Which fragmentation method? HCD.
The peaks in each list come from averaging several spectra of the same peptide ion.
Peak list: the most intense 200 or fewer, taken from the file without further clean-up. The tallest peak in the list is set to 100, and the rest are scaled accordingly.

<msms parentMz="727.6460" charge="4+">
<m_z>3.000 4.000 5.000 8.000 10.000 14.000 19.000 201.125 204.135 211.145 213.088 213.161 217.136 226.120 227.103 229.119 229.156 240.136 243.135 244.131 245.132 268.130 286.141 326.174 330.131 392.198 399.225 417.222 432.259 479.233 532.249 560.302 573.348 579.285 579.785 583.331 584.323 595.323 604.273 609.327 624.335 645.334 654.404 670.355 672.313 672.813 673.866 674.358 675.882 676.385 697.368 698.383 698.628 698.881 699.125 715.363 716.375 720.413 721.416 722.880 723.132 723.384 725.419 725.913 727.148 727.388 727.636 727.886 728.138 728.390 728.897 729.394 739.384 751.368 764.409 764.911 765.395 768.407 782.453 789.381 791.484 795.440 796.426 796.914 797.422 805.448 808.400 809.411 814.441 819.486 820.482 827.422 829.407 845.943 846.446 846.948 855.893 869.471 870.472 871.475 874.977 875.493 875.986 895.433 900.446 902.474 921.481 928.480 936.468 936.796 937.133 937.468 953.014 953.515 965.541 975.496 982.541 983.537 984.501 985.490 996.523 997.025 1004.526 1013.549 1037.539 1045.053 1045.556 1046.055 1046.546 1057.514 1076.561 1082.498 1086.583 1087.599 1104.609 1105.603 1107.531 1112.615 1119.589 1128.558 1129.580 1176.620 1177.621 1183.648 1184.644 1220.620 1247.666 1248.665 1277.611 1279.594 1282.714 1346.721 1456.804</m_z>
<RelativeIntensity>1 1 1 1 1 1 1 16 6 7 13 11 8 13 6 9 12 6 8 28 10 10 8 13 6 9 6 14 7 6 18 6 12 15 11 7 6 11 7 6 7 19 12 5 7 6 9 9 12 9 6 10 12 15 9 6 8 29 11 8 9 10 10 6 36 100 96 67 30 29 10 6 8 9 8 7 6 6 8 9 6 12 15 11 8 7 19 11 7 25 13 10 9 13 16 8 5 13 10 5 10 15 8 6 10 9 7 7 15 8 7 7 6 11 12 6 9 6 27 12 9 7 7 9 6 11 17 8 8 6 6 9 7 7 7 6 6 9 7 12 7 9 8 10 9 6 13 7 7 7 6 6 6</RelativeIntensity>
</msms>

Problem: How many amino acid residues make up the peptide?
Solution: It contains 26 residues.

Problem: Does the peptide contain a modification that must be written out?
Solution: Yes, it carries oxidation on M22.

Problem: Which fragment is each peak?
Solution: 268.130 is internal-PST-H2O, 286.141 is internal-PST, 392.198 is internal-PFF, 399.225 is internal-PSTI, 479.233 is internal-SPFF, 560.302 is y9^2, 573.348 is b5, 624.335 is y11^2, 673.866 is y12^2, 674.358 is y12^2 13C, 720.413 is b6, 721.416 is b6 13C, 723.132 is prec-H2O^4, 723.384 is prec-NH3^4, 739.384 is y13^2, 751.368 is y6-NH3, 764.409 is y14-CH4SO^2, 764.911 is y14-CH4SO^2 13C, 768.407 is y6, 791.484 is a7, 796.426 is y14^2, 796.914 is y14^2 13C, 797.422 is y14^2 13C2, 805.448 is y7-CH4SO, 819.486 is b7, 820.482 is b7 13C, 845.943 is y15^2, 846.446 is y15^2 13C, 846.948 is y15^2 13C2, 869.471 is y7, 870.472 is y7 13C, 871.475 is y7 13C2, 902.474 is y16^2, 953.014 is y17^2, 953.515 is y17^2 13C, 965.541 is y8-NH3, 982.541 is y8, 983.537 is y8 13C, 996.523 is y18^2, 997.025 is y18^2 13C, 1045.053 is y19^2, 1045.556 is y19^2 13C, 1046.055 is y19^2 13C2, 1046.546 is y19^2 13C3, 1086.583 is b10-H2O, 1087.599 is b10-H2O 13C, 1104.609 is b10, 1105.603 is b10 13C, 1112.615 is y10-CH4SO, 1119.589 is y9, 1176.620 is y10, 1177.621 is y10 13C, 1183.648 is y11-CH4SO, 1184.644 is y11-CH4SO 13C, 1247.666 is y11, 1248.665 is y11 13C, 1282.714 is y12-CH4SO, 1346.721 is y12

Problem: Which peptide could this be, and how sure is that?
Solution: KISPFFVPSTIVNMVAGHLTIM(+15.99)YGLR (prob. 99%)

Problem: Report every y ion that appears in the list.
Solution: y6, y7, y8, y9, y10, y11, y12, y13, y14, y15, y16, y17, y18 and y19.

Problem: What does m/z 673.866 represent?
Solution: Identity of m/z 673.866: y12^2 - the last 12 residues (VAGHLTIMYGLR), charge 2+.

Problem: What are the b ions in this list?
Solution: b5, b6, b7 and b10.

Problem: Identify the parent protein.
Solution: 3-oxoacyl-[acyl-carrier-protein] synthase 2 (fabF, P0AAI5), residues 129 to 154.